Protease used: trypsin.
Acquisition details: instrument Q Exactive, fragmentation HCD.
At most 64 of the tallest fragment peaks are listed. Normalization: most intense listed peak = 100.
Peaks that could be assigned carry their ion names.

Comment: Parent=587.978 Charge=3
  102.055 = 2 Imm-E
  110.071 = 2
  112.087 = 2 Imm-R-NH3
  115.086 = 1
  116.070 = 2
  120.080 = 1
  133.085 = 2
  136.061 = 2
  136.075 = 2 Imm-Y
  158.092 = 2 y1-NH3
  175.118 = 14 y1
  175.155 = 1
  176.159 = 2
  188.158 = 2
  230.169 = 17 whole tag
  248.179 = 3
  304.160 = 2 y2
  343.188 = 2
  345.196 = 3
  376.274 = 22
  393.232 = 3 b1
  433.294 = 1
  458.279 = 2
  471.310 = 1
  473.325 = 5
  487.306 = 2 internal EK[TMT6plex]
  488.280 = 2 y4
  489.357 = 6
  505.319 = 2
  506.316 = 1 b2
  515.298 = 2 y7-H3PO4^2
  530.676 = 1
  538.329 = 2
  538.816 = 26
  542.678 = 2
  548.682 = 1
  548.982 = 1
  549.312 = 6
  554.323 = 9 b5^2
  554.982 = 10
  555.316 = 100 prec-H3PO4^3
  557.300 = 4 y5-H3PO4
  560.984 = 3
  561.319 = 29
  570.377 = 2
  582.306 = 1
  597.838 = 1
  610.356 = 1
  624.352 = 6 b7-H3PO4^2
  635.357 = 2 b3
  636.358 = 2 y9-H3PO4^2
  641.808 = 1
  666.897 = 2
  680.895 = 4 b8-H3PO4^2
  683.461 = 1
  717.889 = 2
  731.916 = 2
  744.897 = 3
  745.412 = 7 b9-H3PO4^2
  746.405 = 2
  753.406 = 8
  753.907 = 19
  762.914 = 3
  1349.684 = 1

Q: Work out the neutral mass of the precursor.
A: Evaluating 3 × (m/z − 1.00728) gives 1760.912 Da.

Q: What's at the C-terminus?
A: Arginine (R).

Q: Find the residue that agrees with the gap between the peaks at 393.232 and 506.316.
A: Subtraction gives 113.084, which matches the residue mass of leucine or isoleucine (L/I) (113.084).

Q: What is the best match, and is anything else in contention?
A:
1) [TMT6plex]-YIEK[TMT6plex]DS[Phospho]ALER 0.99

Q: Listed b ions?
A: b1, b2, b3 and b5.

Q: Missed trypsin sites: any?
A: 1; cleavage was missed after K4.

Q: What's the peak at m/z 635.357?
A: The ion observed at m/z 635.357 is b3. It represents the first 3 residues (YIE), charge 1+.

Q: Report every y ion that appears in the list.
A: y1, y2 and y4.